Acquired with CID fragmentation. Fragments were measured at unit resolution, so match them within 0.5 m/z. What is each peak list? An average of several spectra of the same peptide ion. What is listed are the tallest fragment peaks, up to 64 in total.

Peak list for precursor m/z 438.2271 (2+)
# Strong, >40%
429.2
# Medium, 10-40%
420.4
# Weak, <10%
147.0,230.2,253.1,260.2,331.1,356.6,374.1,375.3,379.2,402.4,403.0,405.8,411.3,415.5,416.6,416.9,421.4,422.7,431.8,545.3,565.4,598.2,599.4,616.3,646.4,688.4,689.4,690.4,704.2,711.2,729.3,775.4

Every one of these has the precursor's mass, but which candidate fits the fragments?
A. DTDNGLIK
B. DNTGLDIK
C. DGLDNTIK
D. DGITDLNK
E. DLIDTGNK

The answer is B. b and y ions matched to peaks: 4 for A, 9 for B, 4 for C, 3 for D and 2 for E.

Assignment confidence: confident
Fragment annotation: y2 260.2 | y3 375.3 | y5 545.3 | y6 646.4 | b2 230.2 | b6 616.3 | b7 729.3 | b6-H2O 598.2 | prec-H2O++ 429.2